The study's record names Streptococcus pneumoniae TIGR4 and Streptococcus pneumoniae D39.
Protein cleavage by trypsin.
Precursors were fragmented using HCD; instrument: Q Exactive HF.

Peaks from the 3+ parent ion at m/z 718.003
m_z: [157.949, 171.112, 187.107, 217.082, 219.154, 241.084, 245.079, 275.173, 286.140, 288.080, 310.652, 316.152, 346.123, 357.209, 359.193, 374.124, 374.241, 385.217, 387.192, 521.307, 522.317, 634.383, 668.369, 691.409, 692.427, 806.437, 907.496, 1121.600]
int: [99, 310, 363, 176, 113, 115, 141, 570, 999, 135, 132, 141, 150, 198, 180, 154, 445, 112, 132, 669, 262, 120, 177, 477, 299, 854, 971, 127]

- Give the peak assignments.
  275.17 is y3 +GAK, 374.24 is y4 +V, 521.31 is y5 +F, 634.38 is y6 +I, 691.41 is y7 +G, 806.44 is y8 +N(deam), 907.50 is y9 +T, 1121.60 is y11 +DV, 171.11 is b2 +GL, 286.14 is b3 +D, 357.21 is y4-NH3, 217.08 is int(TD), 245.08 is int(DE), 288.08 is int(GDD), 316.15 is int(DVT), 346.12 is int(TDE)

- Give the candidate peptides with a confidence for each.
  GLDVTDEEGDDVTN(deam)GIFVGAK (confidence 0.99)

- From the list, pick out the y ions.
  y3, y4, y5, y6, y7, y8, y9 and y11.

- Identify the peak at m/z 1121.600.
  The ion y11 accounts for m/z 1121.600: the last 11 residues (DVTNGIFVGAK), charge 1+.